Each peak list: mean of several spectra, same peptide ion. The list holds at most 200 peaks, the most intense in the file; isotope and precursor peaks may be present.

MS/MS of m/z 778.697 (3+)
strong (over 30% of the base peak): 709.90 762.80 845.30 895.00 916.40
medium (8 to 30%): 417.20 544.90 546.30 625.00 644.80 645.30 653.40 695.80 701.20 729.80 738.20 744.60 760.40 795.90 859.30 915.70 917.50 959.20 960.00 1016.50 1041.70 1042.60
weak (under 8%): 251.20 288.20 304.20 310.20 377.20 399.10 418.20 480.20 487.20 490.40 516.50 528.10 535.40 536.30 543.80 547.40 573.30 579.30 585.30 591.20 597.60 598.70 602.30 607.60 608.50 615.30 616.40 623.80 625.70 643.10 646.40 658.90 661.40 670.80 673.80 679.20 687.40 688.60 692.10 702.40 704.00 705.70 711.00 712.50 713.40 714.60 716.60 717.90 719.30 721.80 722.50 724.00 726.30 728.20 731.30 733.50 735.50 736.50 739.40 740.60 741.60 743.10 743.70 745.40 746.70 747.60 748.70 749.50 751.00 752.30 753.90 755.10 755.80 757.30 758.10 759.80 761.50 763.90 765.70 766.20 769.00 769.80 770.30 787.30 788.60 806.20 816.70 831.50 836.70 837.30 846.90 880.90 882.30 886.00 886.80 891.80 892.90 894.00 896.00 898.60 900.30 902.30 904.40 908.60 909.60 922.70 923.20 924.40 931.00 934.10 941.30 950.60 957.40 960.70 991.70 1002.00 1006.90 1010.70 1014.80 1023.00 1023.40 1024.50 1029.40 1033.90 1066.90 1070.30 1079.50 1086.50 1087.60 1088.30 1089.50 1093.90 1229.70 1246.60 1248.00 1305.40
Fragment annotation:
251.20 b2+
304.20 y2+
417.20 y3+
418.20 y3+ isotope
487.20 b4+
544.90 b9++
546.30 y4+
547.40 y4+ isotope
602.30 b5+
625.00 b10++
645.30 y5+
646.40 y5+ isotope
653.40 b11++
701.20 b12-NH3++ or b12-H2O++
709.90 b12++
731.30 b6+
738.20 b13++
744.60 y6+
795.90 b14++
845.30 b7+ or b15++
859.30 y7+
895.00 b16++
916.40 y8+
917.50 y8+ isotope
959.20 b8+ or b17++
1029.40 y9+
1042.60 y18++
1086.50 y10+
1087.60 y10+ isotope
1088.30 b9+
1089.50 b9+ isotope
1246.60 y11+
Top candidate: LHVHDENNEC[+57.0215]GIGDVVEIRE
How sure: very high
Modified residues: carbamidomethylation on C10; Formula: C96H152N30O36S; Calculated mass: 2333.0706 Da; From protein: Small ribosomal subunit protein uS17 (rpsQ, P0AG63); Position in protein: 44-63; Organism: Escherichia coli

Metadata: The sample under study is from Escherichia coli. Fragmentation technique: CID. MS2 resolution: low (0.5 m/z tolerance).